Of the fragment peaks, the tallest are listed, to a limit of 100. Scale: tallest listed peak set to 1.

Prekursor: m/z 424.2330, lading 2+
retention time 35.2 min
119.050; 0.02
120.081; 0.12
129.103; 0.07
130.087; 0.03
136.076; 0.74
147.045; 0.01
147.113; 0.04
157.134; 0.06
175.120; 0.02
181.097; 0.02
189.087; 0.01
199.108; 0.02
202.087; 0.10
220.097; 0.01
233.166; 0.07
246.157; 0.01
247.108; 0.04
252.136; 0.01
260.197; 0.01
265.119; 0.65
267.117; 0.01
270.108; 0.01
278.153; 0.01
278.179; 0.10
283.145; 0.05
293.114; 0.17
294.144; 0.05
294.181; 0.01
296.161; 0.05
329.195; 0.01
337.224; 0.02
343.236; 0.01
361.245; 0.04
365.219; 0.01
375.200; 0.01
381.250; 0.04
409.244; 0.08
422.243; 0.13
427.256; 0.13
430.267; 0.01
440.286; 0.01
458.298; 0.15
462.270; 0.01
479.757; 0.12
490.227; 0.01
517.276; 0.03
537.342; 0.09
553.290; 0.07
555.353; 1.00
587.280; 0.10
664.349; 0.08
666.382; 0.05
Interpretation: YEPPTIK
Assignment confidence: 0.99
PTMs: none | Formula: C40H62N8O12 | Error: +3.2 ppm | Backbone bonds with an ion: 5 of 6 | Measured neutral mass: 846.451 Da | Order not fixed by the main ion series: Y1-E2
Identified fragments: y5 = 555.353, Y immonium = 136.076, a2 = 265.119, b2 = 293.114, y4 = 458.298, y5++ = 278.179, y5-H2O = 537.342, int(PPTI) = 409.244, y1-H2O = 129.103, int(PPT) = 296.161, y6-H2O = 666.382, y1 = 147.113, y3 = 361.245, y1-NH3 = 130.087, int(PT-H2O) = 181.097, int(PT) = 199.108, y2 = 260.197, int(PPT-H2O) = 278.153, y3-H2O = 343.236, y4-H2O = 440.286

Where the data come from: Species sampled: Homo sapiens. Fragmentation = HCD.